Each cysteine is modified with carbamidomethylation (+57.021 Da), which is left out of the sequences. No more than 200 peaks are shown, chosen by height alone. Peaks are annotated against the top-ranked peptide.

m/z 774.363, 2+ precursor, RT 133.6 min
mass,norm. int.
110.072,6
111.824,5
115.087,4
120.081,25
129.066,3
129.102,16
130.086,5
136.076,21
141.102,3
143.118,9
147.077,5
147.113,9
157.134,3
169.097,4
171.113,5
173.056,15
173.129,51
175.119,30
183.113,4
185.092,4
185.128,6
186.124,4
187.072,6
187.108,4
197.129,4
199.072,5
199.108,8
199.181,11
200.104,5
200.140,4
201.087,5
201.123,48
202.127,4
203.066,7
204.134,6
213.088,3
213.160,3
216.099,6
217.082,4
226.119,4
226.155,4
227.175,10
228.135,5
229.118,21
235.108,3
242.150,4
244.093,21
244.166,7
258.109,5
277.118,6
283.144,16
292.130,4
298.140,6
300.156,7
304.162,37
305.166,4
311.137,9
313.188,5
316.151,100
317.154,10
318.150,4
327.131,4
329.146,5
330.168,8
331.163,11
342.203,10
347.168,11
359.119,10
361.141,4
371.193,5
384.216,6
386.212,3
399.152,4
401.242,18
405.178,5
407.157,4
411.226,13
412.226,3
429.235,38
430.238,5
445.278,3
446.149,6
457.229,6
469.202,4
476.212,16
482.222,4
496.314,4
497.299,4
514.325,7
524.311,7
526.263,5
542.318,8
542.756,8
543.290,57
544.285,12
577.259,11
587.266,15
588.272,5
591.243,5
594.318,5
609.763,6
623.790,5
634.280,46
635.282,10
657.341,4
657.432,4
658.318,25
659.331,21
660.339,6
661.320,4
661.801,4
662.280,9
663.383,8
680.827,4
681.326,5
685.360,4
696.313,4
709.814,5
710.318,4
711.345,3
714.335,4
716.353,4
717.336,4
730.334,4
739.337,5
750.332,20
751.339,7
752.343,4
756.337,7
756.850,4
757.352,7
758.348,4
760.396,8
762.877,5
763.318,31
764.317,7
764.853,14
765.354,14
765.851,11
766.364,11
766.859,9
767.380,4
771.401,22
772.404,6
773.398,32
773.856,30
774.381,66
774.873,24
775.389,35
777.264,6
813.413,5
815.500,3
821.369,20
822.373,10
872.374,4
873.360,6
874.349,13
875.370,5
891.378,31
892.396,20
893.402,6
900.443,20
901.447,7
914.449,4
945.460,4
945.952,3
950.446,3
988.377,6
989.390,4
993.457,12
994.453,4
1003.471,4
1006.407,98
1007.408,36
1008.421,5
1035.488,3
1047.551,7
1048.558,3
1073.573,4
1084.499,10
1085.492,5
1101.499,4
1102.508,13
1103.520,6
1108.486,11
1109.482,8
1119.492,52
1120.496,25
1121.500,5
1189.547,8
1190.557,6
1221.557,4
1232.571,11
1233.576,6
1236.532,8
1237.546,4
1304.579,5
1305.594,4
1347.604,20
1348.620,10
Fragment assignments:
mz,ion
173.056,int GD
173.129,a2
175.119,y1
183.113,b2-H2O
187.072,int EG
199.181,int LL-CO
201.123,b2
202.127,b2 M+1
216.099,int GTG
227.175,int LL
229.118,int LD
244.093,int DQ
258.109,int QE
298.140,b3-H2O
304.162,y2
305.166,y2 M+1
316.151,b3
317.154,b3 M+1
342.203,int LDL
401.242,a4
411.226,b4-H2O
412.226,b4-H2O M+1
429.235,b4
430.238,b4 M+1
457.229,int DLLD
476.212,y4
514.325,a5
524.311,b5-H2O
542.318,b5
577.259,y5
634.280,y6
635.282,y6 M+1
657.341,b6
763.318,y7
764.317,y7 M+1
874.349,y8-NH3
891.378,y8
914.449,b8
1006.407,y9
1007.408,y9 M+1
1119.492,y10
1120.496,y10 M+1
1121.500,y10 M+2
1232.571,y11
1233.576,y11 M+1
1347.604,y12
Peptide call: SLDLLDQEGTGDER [very strong, 99%]
Theoretical neutral mass: 1546.7111 Da; Intensity explained: 43%; Bonds covered: 11 of 13; Observed mass: 1546.711 Da; Residues whose order the peaks leave open: S1-L2, G11-D12

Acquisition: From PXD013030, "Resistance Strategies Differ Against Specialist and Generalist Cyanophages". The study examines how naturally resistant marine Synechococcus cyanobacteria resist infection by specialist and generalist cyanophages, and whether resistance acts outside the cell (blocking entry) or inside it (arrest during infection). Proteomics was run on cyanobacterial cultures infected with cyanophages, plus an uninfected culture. The digesting enzyme was trypsin. The peptide ions were fragmented by HCD; the mass spectrometer was Q Exactive.